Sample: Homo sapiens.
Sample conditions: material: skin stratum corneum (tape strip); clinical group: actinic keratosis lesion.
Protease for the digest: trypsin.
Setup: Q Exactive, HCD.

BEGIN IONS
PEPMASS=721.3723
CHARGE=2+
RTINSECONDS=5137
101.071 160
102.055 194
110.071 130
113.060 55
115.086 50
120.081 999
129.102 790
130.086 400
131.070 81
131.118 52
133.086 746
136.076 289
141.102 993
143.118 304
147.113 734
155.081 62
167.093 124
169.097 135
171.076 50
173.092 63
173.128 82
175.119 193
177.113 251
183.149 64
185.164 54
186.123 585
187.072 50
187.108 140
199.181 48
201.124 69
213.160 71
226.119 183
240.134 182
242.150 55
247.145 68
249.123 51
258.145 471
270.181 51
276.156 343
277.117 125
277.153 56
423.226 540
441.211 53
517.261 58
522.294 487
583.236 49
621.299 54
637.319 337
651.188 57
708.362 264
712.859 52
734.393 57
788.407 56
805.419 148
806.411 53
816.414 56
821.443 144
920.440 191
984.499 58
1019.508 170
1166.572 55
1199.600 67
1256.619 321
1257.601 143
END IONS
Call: (cam)-KGTNYLADVFEK
Estimated confidence: moderate, 80%
Runners-up: K(cam)GTNYLADVFEK (very weak, 5%)
Neutral mass: 1440.730 Da
What each peak is, taking the likeliest candidate:
- y1, 147.113
- y2, 276.156
- y3, 423.226
- y4, 522.294
- y5, 637.319
- y6, 708.362
- y7, 821.443
- y8, 984.499
- y10, 1199.600
- y11, 1256.619
- b1, 186.123
- b5, 621.299
- b6, 734.393
- b7, 805.419
- b8, 920.440
- b9, 1019.508
- b10, 1166.572
- y1-18, 129.102
- y1-17, 130.086
- y2-18, 258.145
- b2-17, 226.119
- b4-17, 441.211
- b7-17, 788.407
- p-17^2+, 712.859
- int AD, 187.072
- int VF, 247.145
- int FE-28, 249.123
- int FE, 277.117
- int YL, 277.153
- immonium E, 102.055
- immonium F, 120.081
- immonium Y, 136.076